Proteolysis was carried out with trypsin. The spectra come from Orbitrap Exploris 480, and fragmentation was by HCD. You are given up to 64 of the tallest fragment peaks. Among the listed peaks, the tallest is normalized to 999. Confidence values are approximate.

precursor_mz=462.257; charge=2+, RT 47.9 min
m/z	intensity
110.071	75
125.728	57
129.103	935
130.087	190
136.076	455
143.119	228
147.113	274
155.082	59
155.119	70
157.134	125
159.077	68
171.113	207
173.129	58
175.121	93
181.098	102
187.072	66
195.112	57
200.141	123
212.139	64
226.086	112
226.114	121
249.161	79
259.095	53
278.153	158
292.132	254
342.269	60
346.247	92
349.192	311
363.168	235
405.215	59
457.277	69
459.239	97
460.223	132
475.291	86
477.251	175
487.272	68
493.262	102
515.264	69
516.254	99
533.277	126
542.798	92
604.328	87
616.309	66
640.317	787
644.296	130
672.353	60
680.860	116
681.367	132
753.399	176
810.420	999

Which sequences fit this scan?
LGIYQAMK, probability 0.99

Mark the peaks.
ion	m/z
y1-H2O	129.103
y1-NH3	130.087
imm. Y	136.076
a2	143.119
y1	147.113
b2	171.113
y2	278.153
int(YQ)	292.132
y3	349.192
int(YQA)	363.168
int(IYQ)	405.215
y4-H2O	459.239
y4-NH3	460.223
y4	477.251
y5	640.317
y6	753.399
y7	810.420